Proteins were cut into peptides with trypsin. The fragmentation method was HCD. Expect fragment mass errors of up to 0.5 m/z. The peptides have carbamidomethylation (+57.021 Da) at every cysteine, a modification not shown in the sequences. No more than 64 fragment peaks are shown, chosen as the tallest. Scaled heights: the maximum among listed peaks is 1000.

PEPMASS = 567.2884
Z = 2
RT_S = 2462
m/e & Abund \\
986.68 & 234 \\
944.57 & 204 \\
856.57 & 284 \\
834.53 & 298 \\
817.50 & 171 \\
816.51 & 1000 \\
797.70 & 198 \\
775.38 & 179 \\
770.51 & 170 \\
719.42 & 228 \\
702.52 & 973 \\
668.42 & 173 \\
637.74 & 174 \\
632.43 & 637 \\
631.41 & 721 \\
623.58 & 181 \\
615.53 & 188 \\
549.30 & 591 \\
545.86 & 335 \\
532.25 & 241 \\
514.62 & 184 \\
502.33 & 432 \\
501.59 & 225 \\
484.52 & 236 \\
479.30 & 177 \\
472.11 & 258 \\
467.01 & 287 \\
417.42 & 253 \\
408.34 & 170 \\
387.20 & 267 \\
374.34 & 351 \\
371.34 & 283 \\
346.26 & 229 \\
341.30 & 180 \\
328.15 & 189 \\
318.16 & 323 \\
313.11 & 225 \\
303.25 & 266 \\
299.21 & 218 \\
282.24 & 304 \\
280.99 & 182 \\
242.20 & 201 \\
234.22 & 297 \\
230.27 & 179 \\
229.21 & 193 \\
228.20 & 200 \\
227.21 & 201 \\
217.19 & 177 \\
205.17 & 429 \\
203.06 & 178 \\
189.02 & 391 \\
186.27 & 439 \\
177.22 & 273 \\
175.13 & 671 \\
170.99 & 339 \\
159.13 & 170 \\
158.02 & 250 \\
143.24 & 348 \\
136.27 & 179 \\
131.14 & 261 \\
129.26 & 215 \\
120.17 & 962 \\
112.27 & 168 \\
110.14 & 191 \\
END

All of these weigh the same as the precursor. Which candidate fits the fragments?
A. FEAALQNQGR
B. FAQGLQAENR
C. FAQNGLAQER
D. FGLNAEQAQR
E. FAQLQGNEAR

Answer: D, FGLNAEQAQR. The b and y ion matches total 3 for A, 2 for B, 4 for C, 12 for D and 3 for E.

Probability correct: 99%
Identified fragments: y1 at 175.13, y2 at 303.25, y3 at 374.34, y4 at 502.33, y5 at 631.41, y6 at 702.52, y7 at 816.51, y9 at 986.68, b2 at 205.17, b3 at 318.16, a2 at 177.22, y7 isotope at 817.50